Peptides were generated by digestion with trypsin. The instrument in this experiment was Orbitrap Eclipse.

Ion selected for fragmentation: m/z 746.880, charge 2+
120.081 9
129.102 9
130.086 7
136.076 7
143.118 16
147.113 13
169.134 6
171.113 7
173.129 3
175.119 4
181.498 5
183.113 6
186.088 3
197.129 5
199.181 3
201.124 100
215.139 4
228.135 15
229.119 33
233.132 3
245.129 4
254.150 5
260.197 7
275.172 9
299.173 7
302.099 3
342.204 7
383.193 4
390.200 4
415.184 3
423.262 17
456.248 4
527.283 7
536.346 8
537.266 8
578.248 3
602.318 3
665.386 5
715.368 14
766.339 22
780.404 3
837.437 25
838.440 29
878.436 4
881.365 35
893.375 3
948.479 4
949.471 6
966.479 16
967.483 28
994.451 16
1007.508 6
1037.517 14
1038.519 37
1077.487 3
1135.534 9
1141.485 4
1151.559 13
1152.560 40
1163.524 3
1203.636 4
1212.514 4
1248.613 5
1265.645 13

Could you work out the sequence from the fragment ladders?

Since the precursor at m/z 746.880 has charge 2+, its neutral mass is 1491.745 Da.

y ladder, starting at 19.018 for water plus a proton, read from the C-terminus:
y1 147.113: +128.095 = K
y2 260.197: +113.084 = L/I
y3 423.262: +163.065 = Y
y4 536.346: +113.084 = L/I
y5 665.386: +129.040 = E
y7 837.437: +172.051 = a gap consistent with D + G
y8 966.479: +129.042 = E
y9 1037.517: +71.038 = A
y10 1151.559: +114.042 = N
Subtract the last y ion from the whole peptide (MH+): 341.19 = a gap that this step does not resolve

b-ion ladder, read starting at the N-terminus, from a single proton (1.007):
b2 229.119: +228.112 = a gap consistent with D + L/I, or E + V, or M + P
b3 342.204: +113.085 = L/I
b4 456.248: +114.044 = N
b5 527.283: +71.035 = A

Putting the steps together: (228.112 Da)LNAE(172.051 Da)ELYLK. This is not a full sequence. Each L may be isoleucine.

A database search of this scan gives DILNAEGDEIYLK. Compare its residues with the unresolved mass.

228.112: DI, 228.111 by calculation
172.051: GD, 172.048 by calculation
The peptide's calculated mass is 1491.746 Da.

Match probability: 99%
Identified fragments: 129.102 y1-H2O; 130.086 y1-NH3; 136.076 Imm-Y; 147.113 y1; 201.124 a2; 229.119 b2; 260.197 y2; 302.099 EGD internal; 342.204 b3; 415.184 GDEI internal; 423.262 y3; 456.248 b4; 527.283 b5; 536.346 y4; 665.386 y5; 837.437 y7; 966.479 y8; 1037.517 y9; 1151.559 y10
Probable second peptide in the scan: GLAGGLTGLNSSAM(ox)IDGGDFDGAK, charge 3, m/z 747.36; its peaks: 171.113 b2; 275.172 y3; 299.173 b4; 390.200 y4; 537.266 y5; 766.339 y8; 881.365 y9; 994.451 y10; 1141.485 y11